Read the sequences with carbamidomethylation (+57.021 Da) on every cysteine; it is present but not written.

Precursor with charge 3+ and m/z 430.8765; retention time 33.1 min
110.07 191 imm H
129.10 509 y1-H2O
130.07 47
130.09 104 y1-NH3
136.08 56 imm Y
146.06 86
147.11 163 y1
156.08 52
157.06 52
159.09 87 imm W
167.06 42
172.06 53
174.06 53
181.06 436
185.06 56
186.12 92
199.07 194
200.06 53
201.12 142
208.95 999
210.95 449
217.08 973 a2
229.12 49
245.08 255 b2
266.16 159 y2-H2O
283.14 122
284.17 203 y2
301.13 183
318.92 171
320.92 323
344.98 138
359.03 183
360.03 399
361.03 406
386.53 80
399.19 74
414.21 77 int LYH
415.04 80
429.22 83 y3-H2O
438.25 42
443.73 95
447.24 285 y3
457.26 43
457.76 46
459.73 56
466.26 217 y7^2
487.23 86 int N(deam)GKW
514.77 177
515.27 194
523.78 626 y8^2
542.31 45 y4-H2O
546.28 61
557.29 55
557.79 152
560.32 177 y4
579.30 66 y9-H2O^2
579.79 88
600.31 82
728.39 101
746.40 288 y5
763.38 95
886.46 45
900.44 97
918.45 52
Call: DEN(deam)GKWLYHK 0.99
Modifications: deamidation on N3 | Calculated mass: 1289.6041 Da | Error: +2.8 ppm | Cleavages seen: 7 of 9 | Species: Homo sapiens | Observed mass: 1289.608 Da | Stretches of unproven order: D1-E2, G4-K5

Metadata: The material is from Homo sapiens. Proteins were digested with trypsin. Fragmentation by HCD.